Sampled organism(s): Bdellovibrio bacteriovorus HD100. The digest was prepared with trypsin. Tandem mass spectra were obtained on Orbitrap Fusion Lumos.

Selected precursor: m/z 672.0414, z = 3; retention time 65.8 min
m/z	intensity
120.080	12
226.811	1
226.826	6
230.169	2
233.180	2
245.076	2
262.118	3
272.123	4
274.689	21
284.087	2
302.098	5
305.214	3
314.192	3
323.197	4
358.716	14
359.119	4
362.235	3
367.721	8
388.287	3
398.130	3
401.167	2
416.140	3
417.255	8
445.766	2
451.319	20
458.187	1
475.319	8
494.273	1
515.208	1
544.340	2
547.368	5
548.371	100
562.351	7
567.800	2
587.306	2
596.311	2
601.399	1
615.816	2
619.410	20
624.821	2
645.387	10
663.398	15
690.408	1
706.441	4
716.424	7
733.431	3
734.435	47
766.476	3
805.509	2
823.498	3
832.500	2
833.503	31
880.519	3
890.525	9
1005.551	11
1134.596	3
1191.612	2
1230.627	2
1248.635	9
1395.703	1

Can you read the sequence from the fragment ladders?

For precursor m/z 672.0414 and charge 3+: neutral mass 2013.102 Da.

y-ion ladder, read starting at the C-terminus, from H2O plus a proton (19.018):
y1 451.319: +432.301 = K(+304.21)
y2 548.371: +97.052 = P
y3 619.410: +71.039 = A
y4 766.476: +147.066 = F
y5 823.498: +57.022 = G
y6 880.519: +57.021 = G
Step from the last y ion to MH+: 1133.59 = residues not identified by this step

Start at 1.007 (a proton) and follow the b series from the N-terminus:
b1 362.235: +361.228 = G with the terminal +304.21
b2 475.319: +113.084 = L/I
b3 562.351: +87.032 = S
b4 663.398: +101.047 = T
b5 734.435: +71.037 = A
b6 833.503: +99.068 = V
b7 890.525: +57.022 = G
b8 1005.551: +115.026 = D
b9 1134.596: +129.045 = E
b10 1191.612: +57.016 = G
b11 1248.635: +57.023 = G
b12 1395.703: +147.068 = F
The gap from the last b ion to the whole peptide (MH+, less water) is 600.40, which corresponds to residues not identified by this step

Calculated mass 2013.103 Da; matched peptide (tmtpro)-GLSTAVGDEGGFAPK(tmtpro). The steps do not tell L from I, so the letters chosen there are not shown by the ladders.

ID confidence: 99%
Peak annotations: 451.319 y(1); 548.371 y(2); 274.689 y(2)^2; 619.410 y(3); 766.476 y(4); 823.498 y(5); 880.519 y(6); 362.235 b(1); 475.319 b(2); 562.351 b(3); 663.398 b(4); 734.435 b(5); 833.503 b(6); 890.525 b(7); 1005.551 b(8); 1134.596 b(9); 1191.612 b(10); 1248.635 b(11); 1395.703 b(12); 601.399 y(3)-18; 544.340 b(3)-18; 645.387 b(4)-18; 716.424 b(5)-18; 1230.627 b(11)-18; 706.441 a(5); 805.509 a(6); 245.076 int. DE; 262.118 int. GGF; 272.123 int. VGD; 284.087 int. GDE-18; 302.098 int. GDE; 359.119 int. GDEG; 401.167 int. VGDE; 120.080 Imm-F; 305.214 tag ion